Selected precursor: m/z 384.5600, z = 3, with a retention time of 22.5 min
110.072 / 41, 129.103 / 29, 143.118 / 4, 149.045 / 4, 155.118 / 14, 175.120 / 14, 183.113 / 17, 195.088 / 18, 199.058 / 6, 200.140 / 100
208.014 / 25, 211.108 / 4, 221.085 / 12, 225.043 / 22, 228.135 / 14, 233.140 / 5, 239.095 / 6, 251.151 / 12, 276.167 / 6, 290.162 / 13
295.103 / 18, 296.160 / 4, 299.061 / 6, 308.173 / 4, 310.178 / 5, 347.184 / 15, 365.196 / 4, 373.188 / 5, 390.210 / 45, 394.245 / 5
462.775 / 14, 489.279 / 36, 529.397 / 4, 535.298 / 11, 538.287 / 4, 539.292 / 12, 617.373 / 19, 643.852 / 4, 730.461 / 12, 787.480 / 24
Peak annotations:
- 175.120: y1 +R
- 276.167: y2 +T
- 390.210: y3 +N
- 489.279: y4 +V
- 617.373: y5 +K
- 730.461: y6 +L
- 787.480: y7 +G
- 394.245: y7²⁺
- 462.775: y8²⁺ +H
- 228.135: b2 +NI
- 365.196: b3 +H
- 535.298: b5 +GL
- 373.188: y3-NH3
- 211.108: b2-NH3
- 347.184: b3-H2O
- 200.140: a2
- 195.088: internal-HG
- 251.151: internal-IH
- 308.173: internal-IHG
- 110.072: imm(H)
Possible peptides:
* NIHGLKVNTR (99%)
Formula: C49H86N18O14; Calculated mass: 1150.6571 Da; Error: +0.9 ppm; Backbone bonds with an ion: 8 of 9; Protein's organism: Homo sapiens; Residues the ladder does not order: N1-I2

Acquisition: Species: Homo sapiens. The proteins underwent trypsin digestion. Fragment ions were generated by HCD.